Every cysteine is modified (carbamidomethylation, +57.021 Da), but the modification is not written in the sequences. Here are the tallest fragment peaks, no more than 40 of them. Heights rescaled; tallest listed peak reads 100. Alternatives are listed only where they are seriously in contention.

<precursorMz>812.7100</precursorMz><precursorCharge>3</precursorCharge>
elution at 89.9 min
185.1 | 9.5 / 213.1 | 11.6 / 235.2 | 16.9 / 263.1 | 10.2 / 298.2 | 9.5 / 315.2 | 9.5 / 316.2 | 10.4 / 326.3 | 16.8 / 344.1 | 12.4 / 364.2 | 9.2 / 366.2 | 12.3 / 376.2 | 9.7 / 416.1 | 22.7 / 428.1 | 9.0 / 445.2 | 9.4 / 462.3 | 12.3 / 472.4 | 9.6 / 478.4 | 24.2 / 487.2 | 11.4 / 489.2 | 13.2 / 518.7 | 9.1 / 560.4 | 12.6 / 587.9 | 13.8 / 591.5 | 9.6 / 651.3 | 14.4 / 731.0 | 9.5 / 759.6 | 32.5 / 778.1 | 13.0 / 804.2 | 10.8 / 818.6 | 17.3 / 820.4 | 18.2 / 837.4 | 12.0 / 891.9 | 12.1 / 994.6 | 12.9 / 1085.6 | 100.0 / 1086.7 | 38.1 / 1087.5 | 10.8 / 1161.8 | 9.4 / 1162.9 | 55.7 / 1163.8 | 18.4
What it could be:
- IEM[Oxidation]NFLPDIYVPCEVCHGAR - 60%
- another sequence or form - 40%
Neutral mass: 2435.108 Da
Fragment matches: y9 (1085.6), y12(2+) (731.0), b5 (651.3), b4-NH3 (487.2), y9 iso1 (1086.7)

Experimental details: The sample was prepared from Deinococcus radiodurans R1 = ATCC 13939 = DSM 20539. Digestion was done with trypsin. Ion dissociation was performed by HCD. Fragments were measured at unit resolution, so match them within 0.5 m/z.